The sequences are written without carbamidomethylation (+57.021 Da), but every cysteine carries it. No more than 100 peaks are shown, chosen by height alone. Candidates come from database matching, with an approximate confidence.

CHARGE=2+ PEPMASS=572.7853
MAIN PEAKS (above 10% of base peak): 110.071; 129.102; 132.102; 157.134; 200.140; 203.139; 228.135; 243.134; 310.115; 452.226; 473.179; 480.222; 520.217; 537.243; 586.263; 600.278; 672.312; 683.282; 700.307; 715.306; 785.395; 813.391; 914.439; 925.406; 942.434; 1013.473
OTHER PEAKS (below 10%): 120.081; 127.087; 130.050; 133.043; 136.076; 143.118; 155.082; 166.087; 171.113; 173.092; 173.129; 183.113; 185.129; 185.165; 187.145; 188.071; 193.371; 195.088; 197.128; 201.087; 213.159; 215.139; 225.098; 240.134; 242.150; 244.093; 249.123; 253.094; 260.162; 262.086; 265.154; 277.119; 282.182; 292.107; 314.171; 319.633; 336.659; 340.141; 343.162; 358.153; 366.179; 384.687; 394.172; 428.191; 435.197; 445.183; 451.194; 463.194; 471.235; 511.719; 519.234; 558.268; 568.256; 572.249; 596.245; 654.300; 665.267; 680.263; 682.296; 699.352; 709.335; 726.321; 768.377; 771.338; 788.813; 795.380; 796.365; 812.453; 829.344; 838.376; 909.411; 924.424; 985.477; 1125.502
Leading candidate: NIDHGYLEAL
ID confidence: 0.99
Calculated mass: 1143.5560 Da
Intensity explained: 75%
Backbone bonds with an ion: 8 of 9
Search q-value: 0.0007
From protein: V-type proton ATPase subunit (vha-16, Q95YD5)
Protein positions: 7-16
Neutral mass: 1143.556 Da
Stretches of unproven order: N1-I2
Annotated peaks:
| m/z | ion |
|---|---|
| 110.07 | immonium H |
| 132.10 | y1 |
| 136.08 | immonium Y |
| 173.09 | internal-EA-CO |
| 185.13 | y2-H2O |
| 195.09 | internal-HG |
| 200.14 | a2 |
| 201.09 | internal-EA |
| 203.14 | y2 |
| 215.14 | internal-LE-CO |
| 225.10 | internal-DH-CO |
| 228.14 | b2 |
| 243.13 | internal-LE |
| 253.09 | internal-DH |
| 310.12 | internal-DHG |
| 314.17 | y3-H2O |
| 343.16 | b3 |
| 358.15 | internal-HGY |
| 366.18 | internal-IDH |
| 452.23 | a4 |
| 463.19 | b4-NH3 |
| 471.24 | internal-HGYL |
| 473.18 | internal-DHGY |
| 480.22 | b4 |
| 519.23 | b5-H2O |
| 520.22 | b5-NH3 |
| 537.24 | b5 |
| 672.31 | a6 |
| 682.30 | b6-H2O |
| 683.28 | b6-NH3 |
| 700.31 | b6 |
| 785.40 | a7 |
| 795.38 | b7-H2O |
| 796.37 | b7-NH3 |
| 813.39 | b7 |
| 914.44 | a8 |
| 924.42 | b8-H2O |
| 925.41 | b8-NH3 |
| 942.43 | b8 |
| 985.48 | a9 |
| 1013.47 | b9 |

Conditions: The biological material was derived from Caenorhabditis elegans. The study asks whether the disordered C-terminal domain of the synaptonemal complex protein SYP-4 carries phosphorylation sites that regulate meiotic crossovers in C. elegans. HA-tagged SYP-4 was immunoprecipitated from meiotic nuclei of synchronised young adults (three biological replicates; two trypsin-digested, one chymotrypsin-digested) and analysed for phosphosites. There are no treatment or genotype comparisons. The sample: strain: syp-4::ha(ie29); gfp::cosa-1(meIs8); genotype: HA-tagged SYP-4, GFP-tagged COSA-1; material: meiotic nuclei from germline; time: young adult (48 hours after L1); medium: peptone-enriched nematode growth medium with E. coli OP50; treatment: bait: anti-HA antibody (SYP-4::HA); extract: anti-HA immunoprecipitation, in-gel digestion. Proteolytic enzyme: chymotrypsin.